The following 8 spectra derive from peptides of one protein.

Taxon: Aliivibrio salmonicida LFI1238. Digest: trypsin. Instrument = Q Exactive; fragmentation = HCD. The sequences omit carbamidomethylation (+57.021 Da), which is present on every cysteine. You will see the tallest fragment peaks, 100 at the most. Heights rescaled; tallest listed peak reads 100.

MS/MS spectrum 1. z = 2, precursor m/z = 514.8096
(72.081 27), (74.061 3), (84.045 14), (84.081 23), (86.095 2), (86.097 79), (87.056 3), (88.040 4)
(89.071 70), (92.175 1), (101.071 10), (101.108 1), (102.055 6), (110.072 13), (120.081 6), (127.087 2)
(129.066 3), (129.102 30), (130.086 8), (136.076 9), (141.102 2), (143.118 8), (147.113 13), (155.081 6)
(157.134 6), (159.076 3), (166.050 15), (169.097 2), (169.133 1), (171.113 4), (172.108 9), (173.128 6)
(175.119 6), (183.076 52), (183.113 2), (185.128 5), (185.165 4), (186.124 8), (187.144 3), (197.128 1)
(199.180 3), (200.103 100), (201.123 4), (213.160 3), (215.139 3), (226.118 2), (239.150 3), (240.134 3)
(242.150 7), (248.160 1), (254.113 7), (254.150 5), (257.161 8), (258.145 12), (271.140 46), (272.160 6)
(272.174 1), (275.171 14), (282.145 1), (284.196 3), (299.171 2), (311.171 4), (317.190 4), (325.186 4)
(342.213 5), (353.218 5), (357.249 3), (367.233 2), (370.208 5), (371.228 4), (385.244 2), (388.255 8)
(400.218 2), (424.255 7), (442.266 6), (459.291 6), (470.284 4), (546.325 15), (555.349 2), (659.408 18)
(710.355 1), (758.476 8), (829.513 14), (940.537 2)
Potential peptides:
#1 AQAVISAIQK	confident
What each peak is:
ion	m/z
y1	147.113
y2	275.171
y3	388.255
y4	459.291
y5	546.325
y6	659.408
y7	758.476
y8	829.513
b2	200.103
b3	271.140
b4	370.208
y1-H2O	129.102
y1-NH3	130.086
y2-H2O	257.161
y2-NH3	258.145
y3-NH3	371.228
y4-NH3	442.266
y9-NH3	940.537
y9-H2O 2+	470.284
b2-NH3	183.076
b3-NH3	254.113
a2	172.108
a4	342.213
int(AV-CO)	143.118
int(AI-CO)	157.134
int(SA)	159.076
int(AV)	171.113
int(IS-CO)	173.128
int(IS-H2O)	183.113
int(AI)	185.128
int(VI-CO)	185.165
int(IS)	201.123
int(VI)	213.160
int(IQ)	242.150
int(ISA-H2O)	254.150
int(ISA)	272.160
int(AVI)	284.196
int(QAV)	299.171
int(ISAI)	385.244
int(SAIQ)	400.218
V immonium	72.081
Q-NH3 immonium	84.045
K-NH3 immonium	84.081
L/I immonium	86.097
Q immonium	101.071
K immonium	101.108

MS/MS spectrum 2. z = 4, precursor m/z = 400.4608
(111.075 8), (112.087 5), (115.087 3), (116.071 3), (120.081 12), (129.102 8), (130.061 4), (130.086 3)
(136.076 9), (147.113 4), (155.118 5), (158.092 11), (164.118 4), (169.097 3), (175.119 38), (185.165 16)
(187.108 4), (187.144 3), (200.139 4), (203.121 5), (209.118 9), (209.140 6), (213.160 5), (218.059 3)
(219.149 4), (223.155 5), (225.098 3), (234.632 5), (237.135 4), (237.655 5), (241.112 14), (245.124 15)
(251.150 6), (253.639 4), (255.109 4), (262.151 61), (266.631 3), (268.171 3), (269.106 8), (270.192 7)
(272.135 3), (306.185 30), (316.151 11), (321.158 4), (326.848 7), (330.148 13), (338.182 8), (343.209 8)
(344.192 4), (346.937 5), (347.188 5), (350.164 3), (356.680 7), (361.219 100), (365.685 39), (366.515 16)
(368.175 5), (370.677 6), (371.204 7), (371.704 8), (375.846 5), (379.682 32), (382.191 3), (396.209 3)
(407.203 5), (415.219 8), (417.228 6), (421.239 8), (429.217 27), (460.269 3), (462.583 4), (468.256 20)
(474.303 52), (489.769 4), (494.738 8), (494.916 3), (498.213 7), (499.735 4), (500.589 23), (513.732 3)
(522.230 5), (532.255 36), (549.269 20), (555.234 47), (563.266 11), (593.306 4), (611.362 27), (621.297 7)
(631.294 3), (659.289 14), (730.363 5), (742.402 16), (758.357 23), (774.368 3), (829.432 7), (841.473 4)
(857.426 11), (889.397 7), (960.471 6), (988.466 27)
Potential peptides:
#1 VDRYSHVMHLVSR	confident
What each peak is:
ion	m/z
y1	175.119
y2	262.151
y3	361.219
y4	474.303
y4 2+	237.655
y5	611.362
y5 2+	306.185
y6	742.402
y6 2+	371.704
y7	841.473
y7 2+	421.239
y8 2+	489.769
y8 3+	326.848
y11 4+	346.937
y12 3+	500.589
b3	371.204
b5	621.297
b6	758.357
b6 2+	379.682
b7	857.426
b7 2+	429.217
b8	988.466
b8 2+	494.738
b9 2+	563.266
b9 3+	375.846
y1-NH3	158.092
y2-NH3	245.124
y3-NH3	344.192
b6-H2O 2+	370.677
a2	187.108
a3	343.209
a5	593.306
a6	730.363
a7	829.432
a8	960.471
int(LV-CO)	185.165
int(HV-CO)	209.140
int(LV)	213.160
int(HL-CO)	223.155
int(SH)	225.098
int(HV)	237.135
int(MH-CO)	241.112
int(HL)	251.150
int(MH)	269.106
int(DR)	272.135
int(HVM)	368.175
int(MHL)	382.191
int(RYS)	407.203
int(DRYS)	522.230
R-NH3 immonium	112.087
Y immonium	136.076
y11 4+ isotope	347.188

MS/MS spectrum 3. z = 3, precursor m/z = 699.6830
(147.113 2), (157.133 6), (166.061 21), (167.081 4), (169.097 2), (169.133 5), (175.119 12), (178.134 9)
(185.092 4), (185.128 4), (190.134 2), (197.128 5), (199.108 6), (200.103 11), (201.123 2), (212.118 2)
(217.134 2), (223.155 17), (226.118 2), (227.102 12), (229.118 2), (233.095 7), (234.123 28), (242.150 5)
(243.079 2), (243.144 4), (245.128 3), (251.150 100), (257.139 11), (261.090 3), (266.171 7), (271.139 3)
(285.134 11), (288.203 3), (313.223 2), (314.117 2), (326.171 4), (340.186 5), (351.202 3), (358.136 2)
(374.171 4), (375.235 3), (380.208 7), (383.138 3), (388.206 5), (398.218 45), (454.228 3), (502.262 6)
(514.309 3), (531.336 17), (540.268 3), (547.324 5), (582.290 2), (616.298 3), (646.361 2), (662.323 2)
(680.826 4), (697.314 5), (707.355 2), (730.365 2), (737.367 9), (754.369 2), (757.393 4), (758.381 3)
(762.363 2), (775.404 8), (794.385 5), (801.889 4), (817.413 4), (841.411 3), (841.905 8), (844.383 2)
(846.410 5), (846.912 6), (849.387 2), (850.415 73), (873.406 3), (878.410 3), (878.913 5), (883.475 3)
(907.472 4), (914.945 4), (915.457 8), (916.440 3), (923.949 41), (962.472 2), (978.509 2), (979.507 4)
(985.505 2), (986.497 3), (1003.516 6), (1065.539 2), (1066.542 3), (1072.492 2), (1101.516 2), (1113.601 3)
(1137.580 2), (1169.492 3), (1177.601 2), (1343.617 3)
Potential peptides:
#1 LHFPEINQDLDEDSRLR	confident
What each peak is:
ion	m/z
y1	175.119
y2	288.203
y4	531.336
y4 2+	266.171
y5	646.361
y6	775.404
y6 2+	388.206
y8	1003.516
y8 2+	502.262
y11 2+	680.826
y12 2+	737.367
y13 2+	801.889
y14 2+	850.415
y15 2+	923.949
y15 3+	616.298
b2	251.150
b3	398.218
b8	979.507
y4-NH3	514.309
y6-H2O	757.393
y6-NH3	758.381
y7-NH3	873.406
y8-H2O	985.505
y8-NH3	986.497
y9-NH3	1101.516
y11-NH3	1343.617
y14-H2O 2+	841.411
y14-NH3 2+	841.905
y15-H2O 2+	914.945
b3-H2O	380.208
b8-NH3	962.472
a2	223.155
int(PE-CO)	199.108
int(DL-CO)	201.123
int(FP-CO)	217.134
int(PE)	227.102
int(DL)	229.118
int(FP)	245.128
int(HF-CO)	257.139
int(HF)	285.134
int(PEI)	340.186
int(NQD)	358.136
int(FPE)	374.171
int(PEIN)	454.228
int(PEINQ)	582.290
int(PEINQD)	697.314

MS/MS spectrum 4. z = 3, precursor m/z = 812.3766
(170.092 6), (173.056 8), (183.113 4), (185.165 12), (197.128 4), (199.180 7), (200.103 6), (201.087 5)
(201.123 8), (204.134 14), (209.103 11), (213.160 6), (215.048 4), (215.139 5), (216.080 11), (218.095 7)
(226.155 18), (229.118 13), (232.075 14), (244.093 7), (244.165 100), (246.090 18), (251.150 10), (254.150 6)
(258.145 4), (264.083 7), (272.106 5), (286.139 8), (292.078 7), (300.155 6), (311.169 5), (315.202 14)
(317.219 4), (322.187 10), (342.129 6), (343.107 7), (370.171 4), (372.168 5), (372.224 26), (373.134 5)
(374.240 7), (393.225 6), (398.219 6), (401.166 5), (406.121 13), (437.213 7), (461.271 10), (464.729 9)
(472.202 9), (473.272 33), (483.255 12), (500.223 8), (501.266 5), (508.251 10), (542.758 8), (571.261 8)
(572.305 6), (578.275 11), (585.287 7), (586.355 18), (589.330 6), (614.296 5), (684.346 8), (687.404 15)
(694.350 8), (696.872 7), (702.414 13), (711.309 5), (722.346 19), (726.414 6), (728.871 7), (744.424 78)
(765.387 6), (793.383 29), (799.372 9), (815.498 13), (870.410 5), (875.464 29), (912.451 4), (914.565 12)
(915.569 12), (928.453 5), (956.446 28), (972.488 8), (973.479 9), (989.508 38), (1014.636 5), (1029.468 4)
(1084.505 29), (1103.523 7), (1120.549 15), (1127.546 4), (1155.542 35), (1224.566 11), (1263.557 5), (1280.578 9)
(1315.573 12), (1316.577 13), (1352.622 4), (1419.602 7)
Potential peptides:
#1 GDLDALHAYQACMNMGTLTGAPK	confident
What each peak is:
ion	m/z
y2	244.165
y3	315.202
y4	372.224
y5	473.272
y6	586.355
y7	687.404
y8	744.424
y9	875.464
y10	989.508
y11	1120.549
y12	1280.578
b2	173.056
b3	286.139
b4	401.166
b5	472.202
b6	585.287
b7	722.346
b8	793.383
b9	956.446
b10	1084.505
b10 2+	542.758
b11	1155.542
b11 2+	578.275
b12	1315.573
y2-H2O	226.155
y8-H2O	726.414
y10-NH3	972.488
y11-NH3	1103.523
y12-NH3	1263.557
a3	258.145
a7	694.350
a8	765.387
a9	928.453
a11	1127.546
int(TL-H2O)	197.128
int(QA)	200.103
int(DL-CO)	201.123
int(HA)	209.103
int(TL)	215.139
int(MN-CO)	218.095
int(DL)	229.118
int(AC)	232.075
int(MN)	246.090
int(LH)	251.150
int(CM-CO)	264.083
int(CM)	292.078
int(LDA)	300.155
int(ALH)	322.187
int(HAY)	372.168
int(ALHA)	393.225
int(CMN)	406.121
int(DALH)	437.213
int(HAYQ)	500.223
b12 isotope	1316.577

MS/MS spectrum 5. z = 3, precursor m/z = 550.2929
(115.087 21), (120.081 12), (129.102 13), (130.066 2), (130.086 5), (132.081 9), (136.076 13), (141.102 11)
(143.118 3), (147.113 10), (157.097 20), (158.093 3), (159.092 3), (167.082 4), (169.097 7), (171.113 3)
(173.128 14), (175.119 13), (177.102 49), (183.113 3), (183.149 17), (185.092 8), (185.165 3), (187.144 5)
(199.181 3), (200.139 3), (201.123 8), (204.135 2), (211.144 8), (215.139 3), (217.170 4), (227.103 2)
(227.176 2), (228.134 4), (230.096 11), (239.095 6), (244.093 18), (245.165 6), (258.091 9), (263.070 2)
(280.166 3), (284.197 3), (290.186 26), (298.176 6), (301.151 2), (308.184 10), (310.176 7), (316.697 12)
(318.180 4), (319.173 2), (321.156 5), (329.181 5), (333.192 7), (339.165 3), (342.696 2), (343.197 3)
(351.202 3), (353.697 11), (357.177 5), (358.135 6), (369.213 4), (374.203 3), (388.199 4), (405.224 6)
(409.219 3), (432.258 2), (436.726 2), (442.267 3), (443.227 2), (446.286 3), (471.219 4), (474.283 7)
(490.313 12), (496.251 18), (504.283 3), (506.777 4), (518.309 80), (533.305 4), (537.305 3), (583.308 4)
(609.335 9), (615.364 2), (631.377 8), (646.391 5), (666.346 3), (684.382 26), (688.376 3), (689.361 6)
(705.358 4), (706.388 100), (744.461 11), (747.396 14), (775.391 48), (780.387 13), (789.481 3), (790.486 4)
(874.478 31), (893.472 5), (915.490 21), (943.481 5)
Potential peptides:
#1 RFTLPCPAPLSAYR	confident
What each peak is:
ion	m/z
y1	175.119
y3	409.219
y4	496.251
y5	609.335
y6	706.388
y6 2+	353.697
y8	874.478
b3	405.224
b4	518.309
b5	615.364
b5 2+	308.184
b6	775.391
b6 2+	388.199
b7 2+	436.726
b8	943.481
y1-NH3	158.093
y2-NH3	321.156
y6-H2O	688.376
y6-NH3	689.361
a4	490.313
a6	747.396
a8	915.490
int(PLS-H2O)	280.166
int(PLS)	298.176
int(APLS)	369.213
int(PAPLSA)	537.305
F immonium	120.081
Y immonium	136.076
Further peaks fit a co-eluting peptide: AGDILISLNGK, 2+, precursor 550.82. Ions: y1 147.113, y2 204.135, b3 244.093, y3 318.180, b4 357.177, y6 631.377, y7 744.461

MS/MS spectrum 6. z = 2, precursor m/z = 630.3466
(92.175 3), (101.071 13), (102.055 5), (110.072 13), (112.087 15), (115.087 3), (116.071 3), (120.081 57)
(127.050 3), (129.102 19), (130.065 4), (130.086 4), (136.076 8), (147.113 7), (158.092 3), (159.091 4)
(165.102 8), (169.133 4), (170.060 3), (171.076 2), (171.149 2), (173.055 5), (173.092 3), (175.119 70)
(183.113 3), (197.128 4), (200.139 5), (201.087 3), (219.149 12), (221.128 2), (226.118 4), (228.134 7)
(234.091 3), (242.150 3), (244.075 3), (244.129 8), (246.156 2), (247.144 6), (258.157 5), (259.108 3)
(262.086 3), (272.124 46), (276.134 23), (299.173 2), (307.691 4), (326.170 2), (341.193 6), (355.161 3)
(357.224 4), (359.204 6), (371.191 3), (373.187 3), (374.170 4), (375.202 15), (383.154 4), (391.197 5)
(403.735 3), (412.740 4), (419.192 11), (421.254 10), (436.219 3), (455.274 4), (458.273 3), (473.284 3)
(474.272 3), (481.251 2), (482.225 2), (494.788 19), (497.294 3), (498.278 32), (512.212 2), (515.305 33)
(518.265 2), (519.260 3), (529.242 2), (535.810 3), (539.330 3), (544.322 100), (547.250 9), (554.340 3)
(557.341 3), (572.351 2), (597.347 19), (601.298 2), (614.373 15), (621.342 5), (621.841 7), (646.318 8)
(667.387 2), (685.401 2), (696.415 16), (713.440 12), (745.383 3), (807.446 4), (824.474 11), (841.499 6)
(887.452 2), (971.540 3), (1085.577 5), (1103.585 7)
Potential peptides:
#1 GDVFQVVPSRR	confident
What each peak is:
ion	m/z
y1	175.119
y4	515.305
y5	614.373
y5 2+	307.691
y6	713.440
y6 2+	357.224
y7	841.499
y7 2+	421.254
y8 2+	494.788
y9 2+	544.322
b2	173.055
b3	272.124
b4	419.192
b5	547.250
b6	646.318
b7	745.383
b10	1085.577
y1-NH3	158.092
y4-H2O	497.294
y4-NH3	498.278
y5-NH3	597.347
y6-NH3	696.415
y7-NH3	824.474
y7-NH3 2+	412.740
y8-NH3	971.540
y9-NH3 2+	535.810
b5-H2O	529.242
a3	244.129
a4	391.197
prec-H2O 2+	621.342
int(VP-CO)	169.133
int(VP)	197.128
int(QV-CO)	200.139
int(VF-CO)	219.149
int(QV)	228.134
int(VF)	247.144
int(FQ)	276.134
int(PSR)	341.193
int(VFQ)	375.202
int(VFQV)	474.272
Q immonium	101.071
R-NH3 immonium	112.087
F immonium	120.081
prec-H2O 2+ isotope	621.841

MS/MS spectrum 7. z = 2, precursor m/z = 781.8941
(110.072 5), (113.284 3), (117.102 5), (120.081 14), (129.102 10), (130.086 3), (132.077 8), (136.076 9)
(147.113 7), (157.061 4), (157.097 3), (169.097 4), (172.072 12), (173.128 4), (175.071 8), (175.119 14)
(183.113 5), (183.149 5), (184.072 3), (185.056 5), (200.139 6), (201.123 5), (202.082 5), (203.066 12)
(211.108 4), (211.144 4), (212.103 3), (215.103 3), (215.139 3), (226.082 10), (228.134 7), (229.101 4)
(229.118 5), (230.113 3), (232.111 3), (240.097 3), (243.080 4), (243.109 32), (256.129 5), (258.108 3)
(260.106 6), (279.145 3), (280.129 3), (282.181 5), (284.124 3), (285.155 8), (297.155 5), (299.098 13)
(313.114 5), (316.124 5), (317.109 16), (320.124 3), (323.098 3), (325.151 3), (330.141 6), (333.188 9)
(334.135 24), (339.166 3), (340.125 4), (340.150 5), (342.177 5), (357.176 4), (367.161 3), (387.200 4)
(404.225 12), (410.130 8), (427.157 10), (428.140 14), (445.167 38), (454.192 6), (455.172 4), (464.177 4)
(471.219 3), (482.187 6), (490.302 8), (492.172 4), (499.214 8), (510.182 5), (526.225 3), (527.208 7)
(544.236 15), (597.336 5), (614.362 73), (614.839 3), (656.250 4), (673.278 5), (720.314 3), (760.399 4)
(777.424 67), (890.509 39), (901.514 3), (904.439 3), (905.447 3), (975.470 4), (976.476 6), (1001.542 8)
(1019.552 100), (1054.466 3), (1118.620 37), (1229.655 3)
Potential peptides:
#1 DSNQVEIYPIAGTR	confident
What each peak is:
ion	m/z
y1	175.119
y3	333.188
y4	404.225
y6	614.362
y7	777.424
y8	890.509
y9	1019.552
y10	1118.620
b2	203.066
b3	317.109
b4	445.167
b5	544.236
b6	673.278
y4-NH3	387.200
y6-NH3	597.336
y7-NH3	760.399
y9-H2O	1001.542
y11-NH3	1229.655
y11-H2O 2+	614.839
b2-H2O	185.056
b3-H2O	299.098
b4-H2O	427.157
b4-NH3	428.140
b5-H2O	526.225
b5-NH3	527.208
b6-NH3	656.250
a2	175.071
int(PI-CO)	183.149
int(SN-H2O)	184.072
int(QV-CO)	200.139
int(VE-CO)	201.123
int(SN)	202.082
int(VE-H2O)	211.108
int(PI)	211.144
int(AGT-H2O)	212.103
int(QV)	228.134
int(VE)	229.118
int(AGT)	230.113
int(NQ)	243.109
int(PIA)	282.181
int(SNQ)	330.141
int(QVE-H2O)	339.166
int(NQV)	342.177
int(QVE)	357.176
int(NQVE)	471.219
Y immonium	136.076

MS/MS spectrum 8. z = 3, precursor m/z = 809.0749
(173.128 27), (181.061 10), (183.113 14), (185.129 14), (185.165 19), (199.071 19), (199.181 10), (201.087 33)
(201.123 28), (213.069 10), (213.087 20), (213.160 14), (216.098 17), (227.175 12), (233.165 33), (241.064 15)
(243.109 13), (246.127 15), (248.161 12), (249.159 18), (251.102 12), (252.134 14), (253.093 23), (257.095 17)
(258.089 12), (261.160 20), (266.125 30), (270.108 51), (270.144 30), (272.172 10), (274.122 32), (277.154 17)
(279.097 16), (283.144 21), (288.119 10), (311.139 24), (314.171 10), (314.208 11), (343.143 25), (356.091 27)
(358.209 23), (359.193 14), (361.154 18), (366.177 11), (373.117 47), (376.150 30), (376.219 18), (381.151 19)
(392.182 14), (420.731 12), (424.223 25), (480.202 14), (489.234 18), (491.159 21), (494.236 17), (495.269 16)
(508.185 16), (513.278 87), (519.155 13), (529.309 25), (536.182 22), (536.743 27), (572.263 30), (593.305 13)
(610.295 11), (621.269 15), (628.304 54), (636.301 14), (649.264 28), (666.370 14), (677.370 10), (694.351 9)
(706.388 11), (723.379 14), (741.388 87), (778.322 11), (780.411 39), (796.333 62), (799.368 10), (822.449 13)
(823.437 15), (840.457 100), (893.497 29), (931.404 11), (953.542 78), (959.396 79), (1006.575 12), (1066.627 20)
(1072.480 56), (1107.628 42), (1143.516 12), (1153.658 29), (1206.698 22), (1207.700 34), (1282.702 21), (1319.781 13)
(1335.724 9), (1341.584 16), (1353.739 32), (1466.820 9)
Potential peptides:
#1 CPDYLFYIAESLLVIDHQTK	probable
What each peak is:
ion	m/z
y2	248.161
y3	376.219
y4	513.278
y5	628.304
y6	741.388
y7	840.457
y7 2+	420.731
y8	953.542
y9	1066.627
y10	1153.658
y11	1282.702
y12	1353.739
y12 2+	677.370
y13	1466.820
b2	258.089
b3	373.117
b4	536.182
b5	649.264
b6	796.333
b7	959.396
b8	1072.480
b9	1143.516
y3-H2O	358.209
y3-NH3	359.193
y4-H2O	495.269
y5-H2O	610.295
y6-H2O	723.379
y7-H2O	822.449
y7-NH3	823.437
y12-H2O	1335.724
b6-H2O	778.322
b11-H2O	1341.584
a4	508.185
a5	621.269
a7	931.404
int(SL-CO)	173.128
int(SL-H2O)	183.113
int(IA)	185.129
int(LV-CO)	185.165
int(LL-CO)	199.181
int(AE)	201.087
int(SL)	201.123
int(PD)	213.087
int(LV)	213.160
int(LL)	227.175
int(LF-CO)	233.165
int(YL-CO)	249.159
int(DY-CO)	251.102
int(DH)	253.093
int(LF)	261.160
int(HQ)	266.125
int(AES-H2O)	270.108
int(YL)	277.154
int(DY)	279.097
int(FY-CO)	283.144
int(AES)	288.119
int(FY)	311.139
int(IAE)	314.171
int(SLL)	314.208
int(IDH)	366.177
int(PDY)	376.150
int(DHQ)	381.151
int(DYL)	392.182
int(YLF)	424.223
int(PDYL)	489.234
int(IDHQ)	494.236
int(PDYLF)	636.301
int(PDYLFY)	799.368

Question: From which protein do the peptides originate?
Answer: Anthranilate synthase component 1 (trpE, B6EJA7).

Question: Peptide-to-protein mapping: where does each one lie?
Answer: LHFPEINQDLDEDSRLR (124-140), CPDYLFYIAESLLVIDHQTK (191-210), GDVFQVVPSRR (280-290), RFTLPCPAPLSAYR (290-303), DSNQVEIYPIAGTR (338-351), VDRYSHVMHLVSR (411-423), GDLDALHAYQACMNMGTLTGAPK (430-452), AQAVISAIQK (524-533).

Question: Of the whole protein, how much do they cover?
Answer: 22% of the protein: 121 of 545 residues.